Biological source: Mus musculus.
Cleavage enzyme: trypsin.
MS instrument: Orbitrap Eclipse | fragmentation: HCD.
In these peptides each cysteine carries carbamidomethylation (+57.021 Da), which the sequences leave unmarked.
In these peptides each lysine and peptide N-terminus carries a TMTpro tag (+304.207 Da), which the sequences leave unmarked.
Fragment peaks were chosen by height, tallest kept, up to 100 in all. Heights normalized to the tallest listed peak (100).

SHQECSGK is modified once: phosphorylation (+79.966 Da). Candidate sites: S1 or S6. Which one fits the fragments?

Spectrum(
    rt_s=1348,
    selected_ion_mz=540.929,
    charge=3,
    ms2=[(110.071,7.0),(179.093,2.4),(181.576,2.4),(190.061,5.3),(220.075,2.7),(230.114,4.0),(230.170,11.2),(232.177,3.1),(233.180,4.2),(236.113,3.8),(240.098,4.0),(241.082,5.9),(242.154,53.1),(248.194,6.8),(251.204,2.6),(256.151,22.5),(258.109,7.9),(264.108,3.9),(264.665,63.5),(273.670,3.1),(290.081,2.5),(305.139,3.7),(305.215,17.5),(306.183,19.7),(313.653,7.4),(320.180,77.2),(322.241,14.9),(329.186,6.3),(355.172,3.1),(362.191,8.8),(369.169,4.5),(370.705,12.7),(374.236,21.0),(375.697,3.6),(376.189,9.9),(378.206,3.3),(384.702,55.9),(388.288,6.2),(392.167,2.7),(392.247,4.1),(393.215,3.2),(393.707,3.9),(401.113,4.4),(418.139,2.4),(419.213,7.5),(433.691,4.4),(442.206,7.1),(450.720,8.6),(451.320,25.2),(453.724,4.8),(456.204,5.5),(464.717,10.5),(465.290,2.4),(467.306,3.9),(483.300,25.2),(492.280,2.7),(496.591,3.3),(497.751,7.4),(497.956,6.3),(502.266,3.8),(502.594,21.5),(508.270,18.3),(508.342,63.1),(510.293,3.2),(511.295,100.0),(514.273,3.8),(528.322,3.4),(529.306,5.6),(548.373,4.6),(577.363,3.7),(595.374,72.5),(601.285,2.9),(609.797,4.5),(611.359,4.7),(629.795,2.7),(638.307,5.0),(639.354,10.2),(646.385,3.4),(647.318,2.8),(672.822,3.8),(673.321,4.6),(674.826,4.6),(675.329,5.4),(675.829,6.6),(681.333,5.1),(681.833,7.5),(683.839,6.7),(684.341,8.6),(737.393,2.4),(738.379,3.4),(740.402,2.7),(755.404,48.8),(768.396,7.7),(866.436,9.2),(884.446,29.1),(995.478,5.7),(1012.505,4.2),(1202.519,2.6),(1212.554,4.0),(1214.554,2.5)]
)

The modification is assigned to S1: S[Phospho]HQECSGK. The fragment evidence, y3 at 595.374, y4 at 755.404 and y5 at 884.446, agrees with S1 but not with S6.

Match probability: 0.99
Annotated peaks: 110.071 [Imm-H], 230.114 [internal QE-CO], 240.098 [internal QE-H2O], 256.151 [b2-H3PO4^2], 258.109 [internal QE], 290.081 [internal EC], 305.139 [b2^2], 305.215 [whole tag], 320.180 [b3-H3PO4^2], 369.169 [b3^2], 378.206 [y4^2], 384.702 [b4-H3PO4^2], 418.139 [internal QEC], 433.691 [b4^2], 451.320 [y1], 464.717 [b5-H3PO4^2], 497.751 [y6-H2O^2], 508.270 [parent-H3PO4^3], 508.342 [y2], 511.295 [b2-H3PO4], 577.363 [y3-H2O], 595.374 [y3], 639.354 [b3-H3PO4], 737.393 [y4-H2O], 738.379 [y4-NH3], 755.404 [y4], 768.396 [b4-H3PO4], 866.436 [y5-H2O], 884.446 [y5], 995.478 [y6-NH3], 1012.505 [y6]